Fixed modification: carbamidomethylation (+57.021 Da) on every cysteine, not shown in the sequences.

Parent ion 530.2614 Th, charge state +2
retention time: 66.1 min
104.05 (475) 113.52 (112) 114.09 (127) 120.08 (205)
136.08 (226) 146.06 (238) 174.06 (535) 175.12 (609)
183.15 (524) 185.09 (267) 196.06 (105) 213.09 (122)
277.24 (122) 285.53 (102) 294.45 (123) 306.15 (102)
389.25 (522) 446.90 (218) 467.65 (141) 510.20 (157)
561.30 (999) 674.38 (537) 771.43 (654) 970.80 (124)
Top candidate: (+42.01)-MDPLGDTLR - 0.99
Modifications: acetylation on the N-terminus; Calculated monoisotopic mass: 1058.5066 Da; Share of listed intensity explained: 67%; Bonds covered: 6 of 8; Source protein: Aldehyde dehydrogenase family 3 member B1 (ALDH3B1, P43353); Taxon: Homo sapiens; Residues whose order the peaks leave open: G5-D6, T7-L8
Peak identities: imm(M) (104.05), a(1) (146.06), b(1) (174.06), y(1) (175.12), int DP-CO (185.09), int DP (213.09), y(3) (389.25), y(5) (561.30), y(6) (674.38), y(7) (771.43)

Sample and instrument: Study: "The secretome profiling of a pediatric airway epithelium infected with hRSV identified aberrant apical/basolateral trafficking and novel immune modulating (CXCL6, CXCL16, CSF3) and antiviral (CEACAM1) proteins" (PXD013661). This sample is of Homo sapiens origin. Recorded for this sample: material: well-differentiated pediatric bronchial epithelial cell culture secretome; time: 96 hours post-infection. Digestion: trypsin. Peptides were fragmented with HCD and the spectra were recorded on Q Exactive.